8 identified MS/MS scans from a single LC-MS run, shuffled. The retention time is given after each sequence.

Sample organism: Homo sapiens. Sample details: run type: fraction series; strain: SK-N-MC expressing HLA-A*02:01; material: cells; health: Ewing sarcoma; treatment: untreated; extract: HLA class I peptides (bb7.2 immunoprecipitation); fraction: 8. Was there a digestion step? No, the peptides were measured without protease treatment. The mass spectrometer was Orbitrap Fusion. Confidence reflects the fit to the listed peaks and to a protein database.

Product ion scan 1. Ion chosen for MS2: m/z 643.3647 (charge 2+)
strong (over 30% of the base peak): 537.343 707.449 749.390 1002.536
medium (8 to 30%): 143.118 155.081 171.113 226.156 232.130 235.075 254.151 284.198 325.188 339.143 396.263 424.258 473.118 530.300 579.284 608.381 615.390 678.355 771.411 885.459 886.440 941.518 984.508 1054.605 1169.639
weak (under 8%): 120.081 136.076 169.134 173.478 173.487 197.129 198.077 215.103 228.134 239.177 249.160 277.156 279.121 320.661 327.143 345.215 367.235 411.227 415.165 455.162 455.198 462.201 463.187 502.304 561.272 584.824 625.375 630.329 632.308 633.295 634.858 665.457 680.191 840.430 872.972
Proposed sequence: VALPGVAVSM[Oxidation]LNV - 0.99
Peak assignments: 143.118 (a2); 155.081 (int. PG); 171.113 (b2); 215.103 (y2-17); 228.134 (int. LN); 232.130 (y2); 235.075 (int. SM[Oxidation]); 254.151 (int. PGV); 284.198 (b3); 325.188 (int. PGVA); 345.215 (y3); 367.235 (int. LPGV); 424.258 (int. PGVAV); 462.201 (int. SM[Oxidation]LN); 537.343 (b6); 561.272 (y5-18); 579.284 (y5); 608.381 (b7); 634.858 (p-17(2+)); 678.355 (y6); 707.449 (b8); 749.390 (y7); 941.518 (b10); 1002.536 (y10); 1054.605 (b11); 1169.639 (y12-17)
Eluted at 91.9 min

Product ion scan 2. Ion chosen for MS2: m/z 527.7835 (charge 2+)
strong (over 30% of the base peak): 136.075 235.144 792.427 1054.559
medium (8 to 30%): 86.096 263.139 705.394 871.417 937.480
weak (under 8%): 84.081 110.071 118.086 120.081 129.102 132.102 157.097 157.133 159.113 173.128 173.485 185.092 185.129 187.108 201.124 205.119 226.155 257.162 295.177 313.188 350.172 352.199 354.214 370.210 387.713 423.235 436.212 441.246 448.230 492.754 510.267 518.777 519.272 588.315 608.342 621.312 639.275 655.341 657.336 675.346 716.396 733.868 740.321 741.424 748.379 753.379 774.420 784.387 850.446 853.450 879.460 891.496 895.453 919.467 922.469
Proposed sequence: YVSPKQFSV - 0.99
Peak assignments: 84.081 (immonium K-17); 118.086 (y1); 120.081 (immonium F); 136.075 (immonium Y); 157.097 (int. SP-28); 185.092 (int. SP); 187.108 (y2-18); 205.119 (y2); 226.155 (int. PK); 235.144 (a2); 257.162 (int. KQ); 263.139 (b2); 295.177 (int. SPK-18); 313.188 (int. SPK); 350.172 (b3); 354.214 (int. PKQ); 387.713 (y7-18(2+)); 441.246 (int. SPKQ); 518.777 (p-18(2+)); 519.272 (p-17(2+)); 588.315 (int. PKQFS); 608.342 (y5); 705.394 (y6); 774.420 (y7-18); 792.427 (y7); 850.446 (b7); 891.496 (y8); 919.467 (b8-18); 937.480 (b8); 1054.559 (p)
Likely interfering peptide: ALSEGDIHTL (2+, m/z 528.27): 132.102 (y1); 185.129 (b2); 370.210 (y3); 655.341 (y6); 784.387 (y7); 871.417 (y8)
Eluted at 52.4 min

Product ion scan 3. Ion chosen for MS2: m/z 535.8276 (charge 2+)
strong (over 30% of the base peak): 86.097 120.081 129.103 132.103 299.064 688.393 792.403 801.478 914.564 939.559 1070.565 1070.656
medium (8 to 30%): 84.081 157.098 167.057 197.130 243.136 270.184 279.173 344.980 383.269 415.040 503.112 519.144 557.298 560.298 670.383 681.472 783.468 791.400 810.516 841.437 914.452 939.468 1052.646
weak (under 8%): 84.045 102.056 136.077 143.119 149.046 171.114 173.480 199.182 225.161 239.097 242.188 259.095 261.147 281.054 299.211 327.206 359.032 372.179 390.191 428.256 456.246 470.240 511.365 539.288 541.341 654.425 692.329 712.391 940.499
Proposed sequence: GVIIKGLEEI - 0.99
Peak assignments: 84.045 (immonium E-18); 84.081 (immonium K-17); 86.097 (immonium L/I); 102.056 (immonium E); 129.103 (a2); 132.103 (y1); 143.119 (int. GL-28); 157.098 (b2); 171.114 (int. GL); 242.188 (a3); 243.136 (y2-18); 259.095 (int. EE); 261.147 (y2); 270.184 (b3); 299.211 (int. IKG); 372.179 (y3-18); 383.269 (b4); 390.191 (y3); 428.256 (int. KGLE); 511.365 (b5); 560.298 (y5); 670.383 (y6-18); 681.472 (b7); 688.393 (y6); 783.468 (y7-18); 801.478 (y7); 810.516 (b8); 914.564 (y8); 939.559 (b9); 1070.656 (p)
Eluted at 76.5 min

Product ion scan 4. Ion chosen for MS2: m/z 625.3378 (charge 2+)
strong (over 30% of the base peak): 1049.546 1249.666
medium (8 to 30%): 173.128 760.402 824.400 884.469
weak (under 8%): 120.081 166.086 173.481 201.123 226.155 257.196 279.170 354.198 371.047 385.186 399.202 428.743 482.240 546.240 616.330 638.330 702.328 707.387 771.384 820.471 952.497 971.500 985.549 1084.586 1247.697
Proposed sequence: SLPKPPFGM[Oxidation]LF - 0.99
Peak assignments: 120.081 (immonium F); 166.086 (y1); 173.128 (a2); 201.123 (b2); 226.155 (int. PK); 279.170 (y2); 399.202 (int. PPFG); 546.240 (int. PPFGM[Oxidation]); 616.330 (p-18(2+)); 760.402 (y7-64); 824.400 (y7); 952.497 (y8); 971.500 (b9); 985.549 (y9-64); 1049.546 (y9); 1084.586 (b10); 1249.666 (p)
Eluted at 89.3 min

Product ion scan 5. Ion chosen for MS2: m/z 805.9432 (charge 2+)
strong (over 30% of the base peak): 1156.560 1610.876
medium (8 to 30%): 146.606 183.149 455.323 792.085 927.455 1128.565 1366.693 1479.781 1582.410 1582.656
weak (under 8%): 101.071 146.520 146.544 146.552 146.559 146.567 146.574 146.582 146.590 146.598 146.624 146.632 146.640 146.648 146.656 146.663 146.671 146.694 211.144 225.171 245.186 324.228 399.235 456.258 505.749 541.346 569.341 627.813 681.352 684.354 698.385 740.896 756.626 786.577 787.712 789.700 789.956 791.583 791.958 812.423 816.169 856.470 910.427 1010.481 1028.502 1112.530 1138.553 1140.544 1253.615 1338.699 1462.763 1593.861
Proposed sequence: RLEGIENDTQPILL - 0.99
Peak assignments: 101.071 (immonium Q); 245.186 (y2); 324.228 (int. PIL); 399.235 (b3); 455.323 (y4); 456.258 (b4); 505.749 (b9-18(2+)); 541.346 (a5); 569.341 (b5); 681.352 (b6-17); 698.385 (b6); 812.423 (b7); 910.427 (b8-17); 927.455 (b8); 1028.502 (b9); 1128.565 (a10); 1138.553 (b10-18); 1156.560 (b10); 1253.615 (b11); 1338.699 (a12); 1366.693 (b12); 1462.763 (b13-17); 1479.781 (b13); 1610.876 (p)
Eluted at 80.3 min

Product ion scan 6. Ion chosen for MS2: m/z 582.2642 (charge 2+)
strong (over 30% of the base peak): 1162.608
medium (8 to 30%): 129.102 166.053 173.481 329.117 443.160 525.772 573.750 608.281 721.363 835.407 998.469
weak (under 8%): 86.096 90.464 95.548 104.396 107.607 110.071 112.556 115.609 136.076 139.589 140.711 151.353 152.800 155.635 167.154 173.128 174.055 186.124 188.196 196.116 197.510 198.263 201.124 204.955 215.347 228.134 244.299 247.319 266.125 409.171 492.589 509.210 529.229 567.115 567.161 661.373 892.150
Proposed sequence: HQNEVINYM[Oxidation] - 0.99
Peak assignments: 86.096 (immonium L/I); 110.071 (immonium H); 136.076 (immonium Y); 166.053 (y1); 228.134 (int. IN); 266.125 (b2); 329.117 (y2); 443.160 (y3); 509.210 (b4); 573.750 (p-17(2+)); 608.281 (b5); 721.363 (b6); 835.407 (b7); 998.469 (b8)
Eluted at 36.2 min

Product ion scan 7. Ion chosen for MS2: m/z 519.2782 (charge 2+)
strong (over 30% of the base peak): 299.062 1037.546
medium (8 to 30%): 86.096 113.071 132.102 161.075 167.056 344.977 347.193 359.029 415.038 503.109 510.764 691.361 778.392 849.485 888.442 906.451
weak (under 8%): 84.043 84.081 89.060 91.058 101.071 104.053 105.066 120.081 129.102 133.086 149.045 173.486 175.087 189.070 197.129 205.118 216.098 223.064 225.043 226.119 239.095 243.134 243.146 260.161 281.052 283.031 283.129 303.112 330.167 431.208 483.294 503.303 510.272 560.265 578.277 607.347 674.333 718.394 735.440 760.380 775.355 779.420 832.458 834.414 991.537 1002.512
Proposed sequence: GMNKFLSQL - 0.99
Peak assignments: 84.043 (immonium Q-17); 84.081 (immonium K-17); 86.096 (immonium L/I); 101.071 (immonium Q); 104.053 (immonium M); 120.081 (immonium F); 132.102 (y1); 161.075 (a2); 189.070 (b2); 243.134 (y2-17); 260.161 (y2); 303.112 (b3); 330.167 (y3-17); 347.193 (y3); 431.208 (b4); 510.272 (p-18(2+)); 510.764 (p-17(2+)); 560.265 (b5-18); 578.277 (b5); 607.347 (y5); 674.333 (b6-17); 691.361 (b6); 735.440 (y6); 760.380 (b7-18); 778.392 (b7); 832.458 (y7-17); 849.485 (y7); 888.442 (b8-18); 906.451 (b8); 1037.546 (p)
Eluted at 71.9 min

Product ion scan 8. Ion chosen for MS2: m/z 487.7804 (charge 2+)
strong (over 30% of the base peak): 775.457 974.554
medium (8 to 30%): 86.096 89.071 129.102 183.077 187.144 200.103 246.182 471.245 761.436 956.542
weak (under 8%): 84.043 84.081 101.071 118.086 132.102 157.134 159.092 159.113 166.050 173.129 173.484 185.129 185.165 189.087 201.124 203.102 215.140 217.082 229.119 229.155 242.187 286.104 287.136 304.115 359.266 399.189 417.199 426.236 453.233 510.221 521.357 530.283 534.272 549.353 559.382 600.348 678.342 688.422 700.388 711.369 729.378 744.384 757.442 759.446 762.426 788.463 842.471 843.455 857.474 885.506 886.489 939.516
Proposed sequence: AQSESILKV - 0.99
Peak assignments: 84.043 (immonium E-18); 84.081 (immonium K-17); 86.096 (immonium L/I); 101.071 (immonium Q); 118.086 (y1); 183.077 (b2-17); 200.103 (b2); 229.155 (y2-17); 246.182 (y2); 286.104 (int. SES-18); 287.136 (b3); 304.115 (int. SES); 359.266 (y3); 417.199 (int. SESI); 559.382 (y5); 688.422 (y6); 711.369 (b7-18); 729.378 (b7); 757.442 (y7-18); 775.457 (y7); 857.474 (b8); 885.506 (y8-18); 886.489 (y8-17); 974.554 (p)
Eluted at 48.9 min